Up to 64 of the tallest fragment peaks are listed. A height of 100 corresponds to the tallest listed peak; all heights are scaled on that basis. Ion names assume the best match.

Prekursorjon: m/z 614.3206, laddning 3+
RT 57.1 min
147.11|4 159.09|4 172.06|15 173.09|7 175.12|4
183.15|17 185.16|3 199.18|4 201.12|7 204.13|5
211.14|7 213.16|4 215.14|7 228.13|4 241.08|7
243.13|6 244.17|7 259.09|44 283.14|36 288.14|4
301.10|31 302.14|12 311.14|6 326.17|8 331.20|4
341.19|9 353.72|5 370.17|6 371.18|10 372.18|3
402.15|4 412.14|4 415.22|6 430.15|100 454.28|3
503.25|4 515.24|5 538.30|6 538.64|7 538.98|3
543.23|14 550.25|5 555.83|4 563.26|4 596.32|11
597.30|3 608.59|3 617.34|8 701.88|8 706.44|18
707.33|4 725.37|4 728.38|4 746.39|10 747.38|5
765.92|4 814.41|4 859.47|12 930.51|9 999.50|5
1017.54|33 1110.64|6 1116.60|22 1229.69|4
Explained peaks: 147.11 -> y1 +K, 204.13 -> y2 +G, 341.19 -> y3 +H, 454.28 -> y4 +L, 617.34 -> y5 +Y, 746.39 -> y6 +E, 859.47 -> y7 +L, 930.51 -> y8 +A, 1017.54 -> y9 +S, 1116.60 -> y10 +V, 1229.69 -> y11 +I, 765.92 -> y14++ +TAE, 311.14 -> b2 +FY, 728.38 -> y6-H2O, 283.14 -> a2, 302.14 -> int TAE, 415.22 -> int TAEI
ID: FYTAEIVSALEYLHGK (near certain)
Modified residues: none; Molecular formula: C87H129N19O25; Calculated mass: 1839.9407 Da; Cleavages seen: 12 of 15; Measured neutral mass: 1839.940 Da

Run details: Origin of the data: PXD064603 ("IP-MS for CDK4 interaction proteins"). Sample: Homo sapiens. Conditions of this sample: strain: HEK-293T; material: cells; genotype: Flag empty vector; treatment: anti-Flag immunoprecipitation; time: 48 h after transfection; extract: Flag M2-agarose pull-down, SDS-PAGE. The sample was digested using trypsin. Tandem mass spectra were obtained on Orbitrap Fusion Lumos by means of HCD fragmentation.